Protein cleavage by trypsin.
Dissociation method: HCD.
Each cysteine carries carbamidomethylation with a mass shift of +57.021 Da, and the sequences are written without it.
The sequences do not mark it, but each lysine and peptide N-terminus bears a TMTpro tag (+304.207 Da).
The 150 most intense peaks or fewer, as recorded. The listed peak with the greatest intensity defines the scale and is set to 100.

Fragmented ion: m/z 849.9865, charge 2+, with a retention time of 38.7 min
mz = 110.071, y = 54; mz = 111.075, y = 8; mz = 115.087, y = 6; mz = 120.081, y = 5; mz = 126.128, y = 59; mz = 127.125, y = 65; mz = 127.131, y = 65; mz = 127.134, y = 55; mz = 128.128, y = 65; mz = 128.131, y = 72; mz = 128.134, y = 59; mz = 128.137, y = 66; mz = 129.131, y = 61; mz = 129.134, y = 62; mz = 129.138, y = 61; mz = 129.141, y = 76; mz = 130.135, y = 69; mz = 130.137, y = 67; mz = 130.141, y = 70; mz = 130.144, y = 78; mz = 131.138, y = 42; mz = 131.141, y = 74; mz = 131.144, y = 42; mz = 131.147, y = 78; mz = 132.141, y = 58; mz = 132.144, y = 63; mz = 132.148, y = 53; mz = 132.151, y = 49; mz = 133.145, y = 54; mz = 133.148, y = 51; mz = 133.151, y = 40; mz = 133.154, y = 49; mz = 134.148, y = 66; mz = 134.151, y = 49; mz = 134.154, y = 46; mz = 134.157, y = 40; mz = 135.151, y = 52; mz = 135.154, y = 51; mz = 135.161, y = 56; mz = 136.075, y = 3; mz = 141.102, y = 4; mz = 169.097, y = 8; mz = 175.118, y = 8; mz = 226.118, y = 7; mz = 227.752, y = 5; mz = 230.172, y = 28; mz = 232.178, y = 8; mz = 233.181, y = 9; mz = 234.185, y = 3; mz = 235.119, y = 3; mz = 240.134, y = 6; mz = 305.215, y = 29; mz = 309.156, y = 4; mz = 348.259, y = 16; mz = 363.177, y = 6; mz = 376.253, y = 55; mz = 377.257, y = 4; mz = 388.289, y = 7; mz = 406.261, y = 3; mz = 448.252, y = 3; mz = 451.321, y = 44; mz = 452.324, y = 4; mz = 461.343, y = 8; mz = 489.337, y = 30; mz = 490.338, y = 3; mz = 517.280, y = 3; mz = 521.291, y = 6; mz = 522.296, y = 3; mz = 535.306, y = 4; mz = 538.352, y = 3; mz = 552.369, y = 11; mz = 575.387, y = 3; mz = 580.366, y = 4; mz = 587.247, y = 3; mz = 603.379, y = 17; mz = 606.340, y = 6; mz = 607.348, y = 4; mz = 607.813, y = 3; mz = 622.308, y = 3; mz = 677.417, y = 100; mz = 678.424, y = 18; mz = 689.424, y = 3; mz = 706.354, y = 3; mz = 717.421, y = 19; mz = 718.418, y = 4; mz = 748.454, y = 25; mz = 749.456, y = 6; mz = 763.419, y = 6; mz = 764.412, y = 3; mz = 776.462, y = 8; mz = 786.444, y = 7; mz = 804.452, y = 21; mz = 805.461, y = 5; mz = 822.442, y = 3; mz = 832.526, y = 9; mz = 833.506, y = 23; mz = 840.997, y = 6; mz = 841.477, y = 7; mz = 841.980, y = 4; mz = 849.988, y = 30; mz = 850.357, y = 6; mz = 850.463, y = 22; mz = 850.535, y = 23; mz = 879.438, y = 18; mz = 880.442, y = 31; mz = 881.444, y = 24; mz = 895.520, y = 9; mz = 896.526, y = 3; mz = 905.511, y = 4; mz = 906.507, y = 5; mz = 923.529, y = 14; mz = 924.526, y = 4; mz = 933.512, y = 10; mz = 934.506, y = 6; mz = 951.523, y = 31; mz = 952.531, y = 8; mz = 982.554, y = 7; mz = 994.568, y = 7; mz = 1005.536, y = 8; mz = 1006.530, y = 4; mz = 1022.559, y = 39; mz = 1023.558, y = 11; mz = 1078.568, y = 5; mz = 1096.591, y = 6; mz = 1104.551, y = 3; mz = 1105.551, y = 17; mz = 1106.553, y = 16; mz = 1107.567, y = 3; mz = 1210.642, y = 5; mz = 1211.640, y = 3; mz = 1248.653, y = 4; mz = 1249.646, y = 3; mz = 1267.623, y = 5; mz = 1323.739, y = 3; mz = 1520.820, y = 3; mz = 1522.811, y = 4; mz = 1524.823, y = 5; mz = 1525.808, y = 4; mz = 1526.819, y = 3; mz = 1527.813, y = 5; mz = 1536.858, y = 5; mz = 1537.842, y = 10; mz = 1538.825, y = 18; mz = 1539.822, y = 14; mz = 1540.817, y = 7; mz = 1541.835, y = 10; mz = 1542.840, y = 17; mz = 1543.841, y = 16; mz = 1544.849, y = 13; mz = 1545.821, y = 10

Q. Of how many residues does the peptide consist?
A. Length: 10 residues.

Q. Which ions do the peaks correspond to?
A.
y3	677.417
reporter ion	131.147
reporter ion	130.144
reporter ion	129.141
reporter ion	131.141
reporter ion	128.131
reporter ion	130.141
reporter ion	130.135
reporter ion	130.137
reporter ion	134.148
reporter ion	128.137
reporter ion	127.125
reporter ion	127.131
reporter ion	128.128
reporter ion	132.144
reporter ion	129.134
reporter ion	129.131
reporter ion	129.138
reporter ion	128.134
reporter ion	126.128
reporter ion	132.141
reporter ion	135.161
b1	376.253
reporter ion	127.134
reporter ion	133.145
reporter ion	132.148
reporter ion	135.151
reporter ion	135.154
reporter ion	133.148
reporter ion	134.151
reporter ion	133.154
reporter ion	132.151
reporter ion	134.154
y1	451.321
reporter ion	131.138
reporter ion	131.144
reporter ion	134.157
reporter ion	133.151
b7	1022.559
b6	951.523
prec^2	849.988
b2	489.337
tag ion	305.215
y4	748.454
b5	804.452
b4	717.421
y3 isotope	678.424
b3	603.379
a1	348.259
a6	923.529
b7 isotope	1023.558
b6-H2O	933.512
y5	895.520
b6 isotope	952.531
b7-NH3	1005.536
a2	461.343
int. AP	169.097
a5	776.462
b5-H2O	786.444
y6	982.554
a7	994.568
prec-NH3^2	841.477
y4 isotope	749.456
y7	1096.591
F immonium	120.081
b5 isotope	805.461
y8	1210.642
b1 isotope	377.257
prec-NH3^2 isotope	841.980
int. AP-CO	141.102
a6 isotope	924.526
y2	580.366
y1 isotope	452.324
b4 isotope	718.418
b9	1248.653
y8 isotope	1211.640
a3	575.387
a4	689.424
b2 isotope	490.338
y5 isotope	896.526
b9 isotope	1249.646

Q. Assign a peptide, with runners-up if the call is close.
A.
  AINNSFAPEK (prob. 99%)

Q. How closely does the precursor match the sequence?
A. -0.8 ppm, based on a calculated m/z of 849.9872.

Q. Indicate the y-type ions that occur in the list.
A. y1, y2, y3, y4, y5, y6, y7 and y8.

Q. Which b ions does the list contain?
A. b1, b2, b3, b4, b5, b6, b7 and b9.

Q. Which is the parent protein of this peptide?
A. DNA replication ATP-dependent helicase/nuclease DNA2 (DNA2, P51530), residues 169 to 178.